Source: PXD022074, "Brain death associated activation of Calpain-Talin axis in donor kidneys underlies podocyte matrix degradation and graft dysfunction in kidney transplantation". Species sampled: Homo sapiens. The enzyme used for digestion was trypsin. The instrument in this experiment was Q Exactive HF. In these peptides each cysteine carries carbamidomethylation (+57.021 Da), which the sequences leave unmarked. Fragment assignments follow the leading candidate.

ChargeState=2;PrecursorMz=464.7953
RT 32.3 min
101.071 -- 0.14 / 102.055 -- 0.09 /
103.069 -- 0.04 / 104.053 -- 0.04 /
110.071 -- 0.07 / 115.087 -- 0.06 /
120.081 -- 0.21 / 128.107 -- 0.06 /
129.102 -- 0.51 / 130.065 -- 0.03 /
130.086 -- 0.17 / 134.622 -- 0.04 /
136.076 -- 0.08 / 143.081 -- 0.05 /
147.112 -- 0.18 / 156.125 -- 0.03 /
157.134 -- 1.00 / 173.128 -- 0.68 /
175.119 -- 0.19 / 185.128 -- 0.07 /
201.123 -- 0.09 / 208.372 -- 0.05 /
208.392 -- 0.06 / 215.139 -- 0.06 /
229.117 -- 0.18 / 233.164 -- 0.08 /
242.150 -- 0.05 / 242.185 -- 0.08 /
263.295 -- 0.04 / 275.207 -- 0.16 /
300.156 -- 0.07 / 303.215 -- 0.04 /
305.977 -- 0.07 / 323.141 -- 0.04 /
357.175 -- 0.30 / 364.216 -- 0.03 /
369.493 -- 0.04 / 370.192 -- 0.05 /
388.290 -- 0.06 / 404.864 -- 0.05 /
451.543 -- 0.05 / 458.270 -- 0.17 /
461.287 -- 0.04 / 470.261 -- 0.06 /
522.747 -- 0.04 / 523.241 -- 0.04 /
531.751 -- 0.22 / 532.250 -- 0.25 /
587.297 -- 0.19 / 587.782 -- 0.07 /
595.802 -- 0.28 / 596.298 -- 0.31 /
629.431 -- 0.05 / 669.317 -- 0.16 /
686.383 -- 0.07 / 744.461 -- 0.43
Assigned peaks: 101.071 (imm(Q)); 129.102 (y(1)-H2O+); 130.086 (y(1)-NH3+); 147.112 (y(1)+); 157.134 (a(2)+); 185.128 (b(2)+); 275.207 (y(2)+); 300.156 (b(3)+); 357.175 (int(DLQ)); 364.216 (y(6)-NH3++); 388.290 (y(3)+); 470.261 (int(IDLQ)); 629.431 (y(5)+); 744.461 (y(6)+)
Leading candidate: AIDLQIKK, very strong, 98%
Modified residues: none
Calculated monoisotopic mass: 927.5753 Da
Bonds covered: 5 of 7
From protein: Nesprin-2 (SYNE2, Q8WXH0)
Protein positions: 3057-3064
Order taken from the database: A1-I2, L4-Q5